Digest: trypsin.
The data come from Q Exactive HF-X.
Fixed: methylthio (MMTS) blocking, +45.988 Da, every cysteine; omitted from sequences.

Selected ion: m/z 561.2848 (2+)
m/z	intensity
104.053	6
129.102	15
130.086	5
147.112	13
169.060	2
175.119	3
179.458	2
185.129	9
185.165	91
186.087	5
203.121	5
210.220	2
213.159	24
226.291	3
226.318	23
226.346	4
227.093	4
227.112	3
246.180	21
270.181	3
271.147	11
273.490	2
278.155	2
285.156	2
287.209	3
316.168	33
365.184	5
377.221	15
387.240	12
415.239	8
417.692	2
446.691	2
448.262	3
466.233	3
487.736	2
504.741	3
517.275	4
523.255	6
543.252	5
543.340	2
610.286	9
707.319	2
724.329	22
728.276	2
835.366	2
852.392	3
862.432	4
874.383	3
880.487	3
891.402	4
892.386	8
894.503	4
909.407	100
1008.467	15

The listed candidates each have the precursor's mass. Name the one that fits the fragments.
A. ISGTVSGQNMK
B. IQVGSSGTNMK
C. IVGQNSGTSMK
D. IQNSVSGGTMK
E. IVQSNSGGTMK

Option: C; peptide: IVGQNSGTSMK. The b and y ions that match come to 4 for A, 5 for B, 13 for C, 4 for D and 6 for E.

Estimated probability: 0.99
Annotation:
147.112 → y1
278.155 → y2
365.184 → y3
466.233 → y4
523.255 → y5
610.286 → y6
724.329 → y7
852.392 → y8
909.407 → y9
1008.467 → y10
504.741 → y10++
213.159 → b2
270.181 → b3
129.102 → y1-H2O
130.086 → y1-NH3
835.366 → y8-NH3
417.692 → y8-H2O++
891.402 → y9-H2O
892.386 → y9-NH3
446.691 → y9-NH3++
185.165 → a2
186.087 → int. GQ
285.156 → int. VGQ
104.053 → M immonium